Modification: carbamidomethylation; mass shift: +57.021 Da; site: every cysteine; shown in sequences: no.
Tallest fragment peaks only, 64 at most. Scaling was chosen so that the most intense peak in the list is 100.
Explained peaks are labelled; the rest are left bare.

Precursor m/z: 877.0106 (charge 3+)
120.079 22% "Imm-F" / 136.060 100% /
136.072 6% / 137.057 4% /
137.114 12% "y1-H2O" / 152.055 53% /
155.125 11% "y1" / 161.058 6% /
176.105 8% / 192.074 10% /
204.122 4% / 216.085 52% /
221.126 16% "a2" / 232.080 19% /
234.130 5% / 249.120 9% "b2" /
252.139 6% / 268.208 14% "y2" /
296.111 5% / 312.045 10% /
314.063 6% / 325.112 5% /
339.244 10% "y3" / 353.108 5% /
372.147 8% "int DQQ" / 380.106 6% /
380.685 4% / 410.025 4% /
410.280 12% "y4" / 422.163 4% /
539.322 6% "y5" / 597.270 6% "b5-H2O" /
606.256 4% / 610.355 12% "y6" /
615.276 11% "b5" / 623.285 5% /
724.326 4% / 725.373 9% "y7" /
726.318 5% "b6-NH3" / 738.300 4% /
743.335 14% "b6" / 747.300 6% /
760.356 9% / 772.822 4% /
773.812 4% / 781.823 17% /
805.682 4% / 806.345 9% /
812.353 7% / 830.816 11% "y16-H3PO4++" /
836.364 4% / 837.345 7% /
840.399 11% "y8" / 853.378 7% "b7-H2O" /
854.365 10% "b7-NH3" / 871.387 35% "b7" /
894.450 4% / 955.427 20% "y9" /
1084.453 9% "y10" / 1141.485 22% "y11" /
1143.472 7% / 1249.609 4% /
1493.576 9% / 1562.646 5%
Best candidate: FTDK[Label:13C(6)15N(2)]DQQPS[Phospho]GS[Phospho]EGEDDDAEAALK[Label:13C(6)15N(2)]
Est. probability: 0.99
Could also be: none close
Chemical formula: C88[13C]12H155N23[15N]4O51P2; Calculated mass: 2628.0124 Da; Bonds covered: 15 of 22; Source protein: THUMP domain-containing protein 1 (THUMPD1, Q9NXG2); Protein positions: 78-100; Observed mass: 2628.010 Da; Order taken from the database: F1-T2, D3-D5, P8-E12

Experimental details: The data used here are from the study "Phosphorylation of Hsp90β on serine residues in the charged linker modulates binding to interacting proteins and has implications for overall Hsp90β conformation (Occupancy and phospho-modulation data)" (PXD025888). This sample is of Homo sapiens origin. Data were collected on Orbitrap Fusion.